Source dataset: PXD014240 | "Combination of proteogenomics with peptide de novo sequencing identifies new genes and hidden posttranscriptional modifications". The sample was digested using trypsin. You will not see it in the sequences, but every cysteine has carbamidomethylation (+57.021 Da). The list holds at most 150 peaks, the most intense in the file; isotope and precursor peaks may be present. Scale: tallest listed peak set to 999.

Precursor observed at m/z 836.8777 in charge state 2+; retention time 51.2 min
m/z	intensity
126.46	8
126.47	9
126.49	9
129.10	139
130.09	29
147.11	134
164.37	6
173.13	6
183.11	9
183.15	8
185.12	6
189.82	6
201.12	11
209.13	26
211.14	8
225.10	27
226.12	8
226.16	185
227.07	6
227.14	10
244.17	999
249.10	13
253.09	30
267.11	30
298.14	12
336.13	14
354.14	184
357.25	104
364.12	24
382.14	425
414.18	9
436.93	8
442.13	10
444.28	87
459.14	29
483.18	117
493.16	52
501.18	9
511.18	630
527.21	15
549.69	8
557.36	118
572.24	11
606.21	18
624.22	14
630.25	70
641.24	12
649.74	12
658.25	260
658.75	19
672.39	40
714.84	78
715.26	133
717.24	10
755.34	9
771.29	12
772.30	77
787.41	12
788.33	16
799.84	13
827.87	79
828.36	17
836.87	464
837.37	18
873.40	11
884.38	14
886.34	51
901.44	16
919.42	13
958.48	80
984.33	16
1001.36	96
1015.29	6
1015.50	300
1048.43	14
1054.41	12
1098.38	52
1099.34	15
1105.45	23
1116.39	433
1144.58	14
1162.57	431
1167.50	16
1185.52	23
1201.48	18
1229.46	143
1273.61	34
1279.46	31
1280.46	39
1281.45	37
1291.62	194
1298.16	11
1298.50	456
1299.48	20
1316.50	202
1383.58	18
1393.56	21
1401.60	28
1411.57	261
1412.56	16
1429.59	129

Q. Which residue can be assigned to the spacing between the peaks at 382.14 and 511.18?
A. Difference 129.04, in line with glutamate (E) (residue mass 129.04).

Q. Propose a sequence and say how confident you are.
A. [Acetyl]-SDHEFGGNDDLSLPK
Probability: 99%

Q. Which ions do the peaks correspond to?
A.
244.17,y2
511.18,b4
836.87,prec(2+)
1298.50,b12-H2O
1116.39,b10
1162.57,y11
382.14,b3
1015.50,y10
1411.57,b13-H2O
658.25,b5
1316.50,b12
1291.62,y12
226.16,y2-H2O
354.14,a3
1229.46,b11
129.10,y1-H2O
147.11,y1
715.26,b6
1429.59,b13
557.36,y5
483.18,a4
357.25,y3
1001.36,b9
444.28,y4
958.48,y9
827.87,prec-H2O(2+)
714.84,y13(2+)
772.30,b7
630.25,a5
493.16,b4-H2O
1098.38,b10-H2O
886.34,b8
672.39,y6
1273.61,y12-H2O
253.09,int(DH)
267.11,int(HE)
130.09,y1-NH3
1401.60,a13
225.10,int(DH-CO)
364.12,b3-H2O
1299.48,b12-NH3
837.37,prec(2+)+i
1201.48,a11
828.36,prec-NH3(2+)
984.33,b9-NH3
249.10,int(HE-H2O)
649.74,b12-H2O(2+)
201.12,int(LS)
227.14,y2-NH3
183.11,int(LS-H2O)
414.18,int(HEF)
501.18,b9(2+)
549.69,b10-H2O(2+)
211.14,int(LP)
183.15,int(LP-CO)
227.07,b2-H2O
173.13,int(LS-CO)

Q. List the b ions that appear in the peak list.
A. b3, b4, b5, b6, b7, b8, b9, b10, b11, b12 and b13.

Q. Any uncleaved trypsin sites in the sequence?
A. No, none.

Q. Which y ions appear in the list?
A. y1, y2, y3, y4, y5, y6, y9, y10, y11, y12 and y13.

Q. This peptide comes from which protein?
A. NCT transcriptional regulatory complex subunit B (SMACR_05461, A0A8S8ZNN1), residues 2 to 16.